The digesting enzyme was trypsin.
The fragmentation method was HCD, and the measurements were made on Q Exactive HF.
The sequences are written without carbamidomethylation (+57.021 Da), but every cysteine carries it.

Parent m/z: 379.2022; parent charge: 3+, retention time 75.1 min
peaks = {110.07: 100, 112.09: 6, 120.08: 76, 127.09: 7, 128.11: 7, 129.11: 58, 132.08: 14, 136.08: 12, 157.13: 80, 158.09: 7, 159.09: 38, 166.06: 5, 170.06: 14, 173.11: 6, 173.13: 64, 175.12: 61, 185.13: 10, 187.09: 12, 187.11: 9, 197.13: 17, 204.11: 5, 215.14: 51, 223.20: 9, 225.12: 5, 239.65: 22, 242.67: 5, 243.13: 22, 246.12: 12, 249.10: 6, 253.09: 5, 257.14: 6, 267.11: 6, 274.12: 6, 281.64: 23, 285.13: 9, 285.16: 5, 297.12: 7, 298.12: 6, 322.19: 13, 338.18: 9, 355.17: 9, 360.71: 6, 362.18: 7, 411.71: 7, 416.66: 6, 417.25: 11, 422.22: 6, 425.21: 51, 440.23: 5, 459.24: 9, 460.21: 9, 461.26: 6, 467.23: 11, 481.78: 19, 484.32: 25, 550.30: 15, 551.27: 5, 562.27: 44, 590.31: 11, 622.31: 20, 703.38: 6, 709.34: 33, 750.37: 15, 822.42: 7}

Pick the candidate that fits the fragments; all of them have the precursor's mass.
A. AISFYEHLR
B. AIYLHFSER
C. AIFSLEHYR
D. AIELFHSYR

(D)
Matched b and y ions per candidate: 2 for A, 2 for B, 3 for C and 10 for D.

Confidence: near certain
Peaks accounted for:
- H immonium, 110.07
- a(2)+, 157.13
- F immonium, 120.08
- y(1)+, 175.12
- internal-IE-CO, 215.14
- y(3)+, 425.21
- y(4)+, 562.27
- y(5)+, 709.34
- y(4)++, 281.64
- internal-IE, 243.13
- Y immonium, 136.08
- y(7)-H2O++, 467.23
- b(2)+, 185.13
- y(2)+, 338.18
- y(5)++, 355.17
- internal-FH, 285.13
- y(6)+, 822.42
- y(6)++, 411.71
- y(1)-NH3+, 158.09
- R-NH3 immonium, 112.09
- internal-FH-CO, 257.14
- internal-IE-H2O, 225.12